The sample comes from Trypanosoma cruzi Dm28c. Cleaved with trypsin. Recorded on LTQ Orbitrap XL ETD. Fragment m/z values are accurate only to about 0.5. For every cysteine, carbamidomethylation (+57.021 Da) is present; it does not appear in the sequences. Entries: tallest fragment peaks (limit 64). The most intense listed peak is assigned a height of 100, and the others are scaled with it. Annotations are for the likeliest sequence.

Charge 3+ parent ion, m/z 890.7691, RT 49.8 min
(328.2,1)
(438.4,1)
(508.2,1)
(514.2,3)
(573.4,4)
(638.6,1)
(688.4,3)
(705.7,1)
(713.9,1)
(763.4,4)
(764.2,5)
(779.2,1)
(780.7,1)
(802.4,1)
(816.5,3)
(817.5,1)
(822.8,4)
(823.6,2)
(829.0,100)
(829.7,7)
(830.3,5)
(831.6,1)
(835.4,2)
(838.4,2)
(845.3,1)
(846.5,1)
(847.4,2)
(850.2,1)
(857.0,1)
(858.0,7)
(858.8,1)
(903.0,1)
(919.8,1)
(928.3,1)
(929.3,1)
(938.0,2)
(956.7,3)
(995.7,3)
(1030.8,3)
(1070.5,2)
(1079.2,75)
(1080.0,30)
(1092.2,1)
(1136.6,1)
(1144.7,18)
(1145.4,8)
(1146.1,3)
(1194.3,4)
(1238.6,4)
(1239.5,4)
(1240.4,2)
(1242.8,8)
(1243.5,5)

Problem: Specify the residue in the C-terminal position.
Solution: It is arginine (R).

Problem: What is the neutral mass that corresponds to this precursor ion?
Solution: It is 2669.285 Da, since (m/z − 1.00728) × 3 gives that value.

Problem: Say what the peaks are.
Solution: 829.0 y23+++, 1079.2 y20++, 1144.7 y21++, 1242.8 y23++, 858.0 y24+++, 573.4 y6, 1194.3 y22++, 514.2 b5, 1030.8 y19++, 816.5 y8, 688.4 y7, 938.0 y17++, 817.5 y8 13C

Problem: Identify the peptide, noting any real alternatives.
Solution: VSPVMPANAEDREPTFLQDGNVAGR [99%]

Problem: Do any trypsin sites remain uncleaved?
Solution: Count: 1. Location: after R12.

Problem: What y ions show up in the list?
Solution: y6, y7, y8, y17, y19, y20, y21, y22, y23 and y24.